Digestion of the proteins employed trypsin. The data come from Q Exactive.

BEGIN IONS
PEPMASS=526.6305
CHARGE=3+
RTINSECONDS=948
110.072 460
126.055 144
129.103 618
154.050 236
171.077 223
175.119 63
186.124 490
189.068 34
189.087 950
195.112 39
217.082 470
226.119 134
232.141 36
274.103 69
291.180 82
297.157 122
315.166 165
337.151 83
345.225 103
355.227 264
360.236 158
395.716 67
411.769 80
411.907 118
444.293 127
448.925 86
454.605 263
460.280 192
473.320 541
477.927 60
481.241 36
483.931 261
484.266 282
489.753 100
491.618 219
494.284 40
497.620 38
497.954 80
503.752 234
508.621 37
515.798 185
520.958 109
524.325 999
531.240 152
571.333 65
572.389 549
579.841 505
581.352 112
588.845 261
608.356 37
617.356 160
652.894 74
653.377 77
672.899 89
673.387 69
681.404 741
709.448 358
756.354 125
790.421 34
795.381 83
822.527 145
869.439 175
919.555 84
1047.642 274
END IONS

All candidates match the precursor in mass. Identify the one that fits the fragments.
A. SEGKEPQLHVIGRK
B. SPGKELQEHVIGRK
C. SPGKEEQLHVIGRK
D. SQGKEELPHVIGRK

Candidate A: SEGKEPQLHVIGRK.

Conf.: 99%
Labelled peaks: immonium H = 110.072; y1-H2O+ = 129.103; int GK = 186.124; a2+ = 189.087; b2+ = 217.082; int PQ = 226.119; b3+ = 274.103; int EGK-H2O = 297.157; int EGK = 315.166; y6++ = 355.227; y3+ = 360.236; y7++ = 411.769; y12+++ = 454.605; y4+ = 473.320; y13+++ = 497.620; b9++ = 503.752; parent-NH3+++ = 520.958; y9++ = 524.325; b5+ = 531.240; y5+ = 572.389; y10-H2O++ = 579.841; y10++ = 588.845; y11++ = 652.894; y12++ = 681.404; y6+ = 709.448; b7+ = 756.354; y7+ = 822.527; b8+ = 869.439; y9+ = 1047.642